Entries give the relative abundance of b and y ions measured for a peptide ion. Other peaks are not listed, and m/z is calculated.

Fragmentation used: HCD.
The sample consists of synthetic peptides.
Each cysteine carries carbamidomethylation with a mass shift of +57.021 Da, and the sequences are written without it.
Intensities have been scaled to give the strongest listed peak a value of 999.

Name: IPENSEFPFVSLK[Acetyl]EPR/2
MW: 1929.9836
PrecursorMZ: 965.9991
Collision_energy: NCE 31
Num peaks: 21
211.144 60 b2
272.172 140 y2
340.187 40 b3
401.214 30 y3
454.230 30 b4
541.262 20 b5
571.320 40 y4
670.304 60 b6
684.404 50 y5
771.436 200 y6
817.373 50 b7
870.504 70 y7
909.457 90 y15²⁺
1017.573 70 y8
1114.625 999 y9
1160.562 10 b10
1261.694 320 y10
1390.737 90 y11
1477.769 90 y12
1591.812 80 y13
1720.854 70 y14

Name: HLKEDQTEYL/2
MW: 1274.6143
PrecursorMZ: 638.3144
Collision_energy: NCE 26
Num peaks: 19
132.102 80 y1
251.150 200 b2
295.165 759 y2
312.161 20 b5²⁺
376.190 40 b6²⁺
379.245 20 b3
424.208 30 y3
426.714 70 b7²⁺
491.235 739 b8²⁺
525.255 40 y4
572.767 999 b9²⁺
623.315 160 b5
653.314 30 y5
751.373 170 b6
852.421 170 b7
981.464 849 b8
1025.479 190 y8
1138.563 90 y9
1144.527 70 b9

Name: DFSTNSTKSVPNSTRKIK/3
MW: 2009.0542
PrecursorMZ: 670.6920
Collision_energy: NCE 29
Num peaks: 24
147.113 120 y1
260.197 30 y2
263.103 400 b2
350.135 110 b3
388.292 20 y3
472.288 509 y8²⁺
484.720 30 b9²⁺
521.822 10 y9²⁺
565.338 80 y10²⁺
629.385 110 y11²⁺
679.909 130 y12²⁺
723.425 200 y13²⁺
732.473 50 y6
780.447 380 y14²⁺
830.971 340 y15²⁺
846.516 60 y7
874.487 999 y16²⁺
875.940 40 b16²⁺
932.482 70 b17²⁺
943.568 509 y8
968.432 100 b9
1042.637 30 y9
1067.500 70 b10
1129.669 80 y10